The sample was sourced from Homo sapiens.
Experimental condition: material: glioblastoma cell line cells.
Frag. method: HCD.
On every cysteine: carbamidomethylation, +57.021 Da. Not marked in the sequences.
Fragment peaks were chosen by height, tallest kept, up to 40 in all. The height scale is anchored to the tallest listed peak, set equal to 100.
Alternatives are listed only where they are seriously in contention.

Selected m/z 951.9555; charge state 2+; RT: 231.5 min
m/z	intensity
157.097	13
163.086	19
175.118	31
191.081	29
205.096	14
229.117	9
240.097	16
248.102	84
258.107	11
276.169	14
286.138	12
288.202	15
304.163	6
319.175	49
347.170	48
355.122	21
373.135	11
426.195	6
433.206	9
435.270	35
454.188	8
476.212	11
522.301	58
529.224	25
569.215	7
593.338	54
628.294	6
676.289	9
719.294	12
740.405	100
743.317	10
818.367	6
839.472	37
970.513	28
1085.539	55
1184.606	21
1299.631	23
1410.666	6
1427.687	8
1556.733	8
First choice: (+43.01)-FGVEQDVDMVFASFIR 99%
Calculated monoisotopic mass: 1901.8982 Da; Bond coverage: 15 of 15; Organism: Homo sapiens; Residues whose order the peaks leave open: none
Marked peaks:
y6	740.405
b2	248.102
y4	522.301
y9	1085.539
y5	593.338
a3	319.175
b3	347.170
y7	839.472
y3	435.270
y1	175.118
b1	191.081
y8	970.513
y11	1299.631
y10	1184.606
int(EQD-H2O)	355.122
a1	163.086
int(EQ-H2O)	240.097
y2	288.202
int(GV)	157.097
int(GVE)	286.138
b6	719.294
b4	476.212
int(EQD)	373.135
int(EQ)	258.107
int(VE)	229.117
y13	1556.733
y12	1427.687
y12-NH3	1410.666
b7	818.367